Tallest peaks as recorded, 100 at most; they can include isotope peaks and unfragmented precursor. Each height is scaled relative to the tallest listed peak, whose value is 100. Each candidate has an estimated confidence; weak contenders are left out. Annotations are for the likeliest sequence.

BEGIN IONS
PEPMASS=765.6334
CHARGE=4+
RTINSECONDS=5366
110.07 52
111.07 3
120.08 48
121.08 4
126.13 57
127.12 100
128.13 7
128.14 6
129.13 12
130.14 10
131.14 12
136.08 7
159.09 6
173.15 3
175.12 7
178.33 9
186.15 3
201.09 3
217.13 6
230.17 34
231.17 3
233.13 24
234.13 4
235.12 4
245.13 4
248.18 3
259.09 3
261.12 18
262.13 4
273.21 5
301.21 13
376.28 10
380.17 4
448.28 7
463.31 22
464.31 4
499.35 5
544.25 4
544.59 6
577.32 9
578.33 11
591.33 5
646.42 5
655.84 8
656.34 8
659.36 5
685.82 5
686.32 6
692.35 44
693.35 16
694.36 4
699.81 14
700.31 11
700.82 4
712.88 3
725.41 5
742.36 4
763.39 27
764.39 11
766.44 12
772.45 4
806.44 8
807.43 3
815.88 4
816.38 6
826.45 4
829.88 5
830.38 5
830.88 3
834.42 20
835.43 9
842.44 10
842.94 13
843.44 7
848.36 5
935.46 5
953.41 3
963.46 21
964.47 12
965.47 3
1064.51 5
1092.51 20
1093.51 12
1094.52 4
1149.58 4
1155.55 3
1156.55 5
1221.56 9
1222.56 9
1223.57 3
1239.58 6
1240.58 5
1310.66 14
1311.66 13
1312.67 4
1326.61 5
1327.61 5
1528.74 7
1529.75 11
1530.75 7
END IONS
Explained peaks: none made
Proposed peptide: unidentified
Measured neutral mass: 3058.504 Da

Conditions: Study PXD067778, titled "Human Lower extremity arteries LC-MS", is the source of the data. Sample origin: Homo sapiens. Conditions of this sample: material: lower extremity artery. Proteolysis: trypsin. Tandem mass spectra were obtained on TripleTOF 5600 by means of HCD fragmentation.